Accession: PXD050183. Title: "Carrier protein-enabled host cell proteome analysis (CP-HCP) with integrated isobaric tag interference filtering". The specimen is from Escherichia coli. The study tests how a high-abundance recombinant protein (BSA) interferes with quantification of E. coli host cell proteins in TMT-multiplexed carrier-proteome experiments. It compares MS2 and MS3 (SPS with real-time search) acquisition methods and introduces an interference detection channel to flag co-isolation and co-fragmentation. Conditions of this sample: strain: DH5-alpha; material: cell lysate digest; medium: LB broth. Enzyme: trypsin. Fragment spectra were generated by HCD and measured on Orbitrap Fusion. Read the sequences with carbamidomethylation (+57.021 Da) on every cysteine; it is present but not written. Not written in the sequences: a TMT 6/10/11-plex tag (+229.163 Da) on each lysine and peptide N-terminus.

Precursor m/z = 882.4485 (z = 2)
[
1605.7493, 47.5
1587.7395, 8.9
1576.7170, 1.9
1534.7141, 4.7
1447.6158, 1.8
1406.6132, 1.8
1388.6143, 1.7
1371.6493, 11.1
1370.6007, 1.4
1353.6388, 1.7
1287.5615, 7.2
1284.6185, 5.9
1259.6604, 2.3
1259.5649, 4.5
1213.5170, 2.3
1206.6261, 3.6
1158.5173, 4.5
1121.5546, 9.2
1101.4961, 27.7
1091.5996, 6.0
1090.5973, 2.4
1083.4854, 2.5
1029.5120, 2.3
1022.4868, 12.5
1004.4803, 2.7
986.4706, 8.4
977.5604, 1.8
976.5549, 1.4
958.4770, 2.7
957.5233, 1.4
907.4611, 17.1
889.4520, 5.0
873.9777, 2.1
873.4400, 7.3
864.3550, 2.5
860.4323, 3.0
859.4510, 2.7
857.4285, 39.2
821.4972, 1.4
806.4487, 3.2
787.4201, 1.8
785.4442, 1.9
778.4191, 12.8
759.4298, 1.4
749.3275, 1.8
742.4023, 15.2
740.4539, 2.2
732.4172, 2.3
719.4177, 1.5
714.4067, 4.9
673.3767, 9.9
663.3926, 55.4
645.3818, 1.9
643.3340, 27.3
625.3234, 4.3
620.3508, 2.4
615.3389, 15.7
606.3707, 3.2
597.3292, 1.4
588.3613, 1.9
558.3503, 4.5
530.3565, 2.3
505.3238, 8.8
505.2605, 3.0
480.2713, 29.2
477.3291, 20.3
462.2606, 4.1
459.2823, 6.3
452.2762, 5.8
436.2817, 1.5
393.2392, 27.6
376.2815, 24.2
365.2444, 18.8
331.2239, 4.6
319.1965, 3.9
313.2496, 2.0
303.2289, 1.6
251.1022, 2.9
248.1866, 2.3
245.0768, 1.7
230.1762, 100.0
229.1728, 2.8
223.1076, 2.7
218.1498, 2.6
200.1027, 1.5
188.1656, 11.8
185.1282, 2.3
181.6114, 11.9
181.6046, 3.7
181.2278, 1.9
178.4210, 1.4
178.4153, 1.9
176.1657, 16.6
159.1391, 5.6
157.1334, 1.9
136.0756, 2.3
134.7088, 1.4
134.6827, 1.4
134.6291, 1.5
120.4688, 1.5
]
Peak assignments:
- y1 +K, 376.2815
- y2 +T, 477.3291
- y3 +E, 606.3707
- y4 +G, 663.3926
- y5 +N(+0.98), 778.4191
- y6 +E, 907.4611
- y7 +D, 1022.4868
- y8 +V, 1121.5546
- y9 +Y, 1284.6185
- y10 +S, 1371.6493
- b1 +Y, 393.2392
- b2 +S, 480.2713
- b3 +Y, 643.3340
- b4 +V, 742.4023
- b5 +D, 857.4285
- b6 +E, 986.4706
- b7 +N(+0.98), 1101.4961
- b8 +G, 1158.5173
- b9 +E, 1287.5615
- b10 +T, 1388.6143
- y3-18, 588.3613
- y4-18, 645.3818
- y6-18, 889.4520
- y7-18, 1004.4803
- y10-18, 1353.6388
- b2-18, 462.2606
- b3-18, 625.3234
- b7-18, 1083.4854
- b10-18, 1370.6007
- a1, 365.2444
- a2, 452.2762
- a3, 615.3389
- a4, 714.4067
- a6, 958.4770
- a9, 1259.5649
- parent-18(2+), 873.4400
- internal-SY-28, 223.1076
- internal-DE, 245.0768
- internal-SY, 251.1022
- imm Y, 136.0756
Ranking:
* YSYVDEN(+0.98)GETK (0.99)
Modifications: deamidation on N7; Elemental formula: C72[13C]8H120N14[15N]2O28; Mass error: +8.9 ppm; Intensity explained: 57%; Bond coverage: 10 of 10; Neutral mass: 1762.882 Da; Stretches of unproven order: none